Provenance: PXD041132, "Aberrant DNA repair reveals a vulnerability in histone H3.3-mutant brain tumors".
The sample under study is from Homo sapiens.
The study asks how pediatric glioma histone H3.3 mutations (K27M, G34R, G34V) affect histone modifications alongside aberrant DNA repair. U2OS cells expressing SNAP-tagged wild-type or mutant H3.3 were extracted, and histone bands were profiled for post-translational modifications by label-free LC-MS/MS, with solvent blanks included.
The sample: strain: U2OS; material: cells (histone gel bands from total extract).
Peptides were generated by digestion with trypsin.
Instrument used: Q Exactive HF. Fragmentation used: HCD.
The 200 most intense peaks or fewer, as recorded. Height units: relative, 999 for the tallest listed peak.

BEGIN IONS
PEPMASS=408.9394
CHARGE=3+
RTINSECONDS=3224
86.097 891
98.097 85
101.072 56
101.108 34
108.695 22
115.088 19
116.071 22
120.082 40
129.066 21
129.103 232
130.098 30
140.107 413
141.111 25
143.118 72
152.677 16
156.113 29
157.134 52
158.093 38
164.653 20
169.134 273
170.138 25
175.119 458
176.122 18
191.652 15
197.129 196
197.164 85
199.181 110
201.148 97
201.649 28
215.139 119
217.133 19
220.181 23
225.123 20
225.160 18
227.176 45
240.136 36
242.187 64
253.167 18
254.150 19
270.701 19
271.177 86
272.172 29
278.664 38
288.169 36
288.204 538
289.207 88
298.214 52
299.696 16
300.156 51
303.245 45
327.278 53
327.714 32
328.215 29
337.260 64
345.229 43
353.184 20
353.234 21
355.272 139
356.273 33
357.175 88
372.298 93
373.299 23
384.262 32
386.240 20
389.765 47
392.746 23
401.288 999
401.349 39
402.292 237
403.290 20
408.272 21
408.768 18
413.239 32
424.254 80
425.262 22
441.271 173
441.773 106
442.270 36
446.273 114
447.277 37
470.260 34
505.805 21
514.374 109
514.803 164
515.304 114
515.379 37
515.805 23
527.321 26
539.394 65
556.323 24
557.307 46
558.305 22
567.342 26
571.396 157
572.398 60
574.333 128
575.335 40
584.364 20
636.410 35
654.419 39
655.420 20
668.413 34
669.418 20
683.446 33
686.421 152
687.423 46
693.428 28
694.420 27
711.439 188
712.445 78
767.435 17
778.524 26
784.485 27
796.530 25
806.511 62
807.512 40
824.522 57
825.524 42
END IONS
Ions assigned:
86.097: imm. L/I
101.108: a(1)
158.093: y(1)-NH3
169.134: b(3)-H2O 2+
175.119: y(1)
176.122: y(1) isotope
199.181: LI-CO internal
201.148: y(3) 2+
201.649: y(3) 2+ isotope
225.160: b(2)-NH3
227.176: LI internal
242.187: b(2)
271.177: y(2)-NH3
288.204: y(2)
289.207: y(2) isotope
298.214: IK(+56.03) internal
300.156: K(+56.03)D internal
327.278: a(3)
327.714: b(5) 2+
337.260: b(3)-H2O
355.272: b(3)
356.273: b(3) isotope
357.175: K(+56.03)DG internal
384.262: y(3)-NH3
401.288: y(3)
402.292: y(3) isotope
413.239: IK(+56.03)D internal
470.260: IK(+56.03)DG internal
514.374: y(4)
515.379: y(4) isotope
539.394: b(4)
571.396: y(5)
572.398: y(5) isotope
636.410: b(5)-H2O
654.419: b(5)
655.420: b(5) isotope
668.413: y(6)-H2O
669.418: y(6)-H2O isotope
683.446: a(6)
686.421: y(6)
687.423: y(6) isotope
693.428: b(6)-H2O
694.420: b(6)-NH3
711.439: b(6)
712.445: b(6) isotope
796.530: a(7)
806.511: b(7)-H2O
807.512: b(7)-H2O isotope
824.522: b(7)
825.524: b(7) isotope
Likeliest peptide: KLIK(+56.03)DGLIIR
Probability: 90%
Chemical formula: C57H105N15O14
Monoisotopic mass: 1223.7965 Da
Intensity explained: 62%
Bonds covered: 8 of 9
Neutral mass: 1223.796 Da
Residues the ladder does not order: K1-L2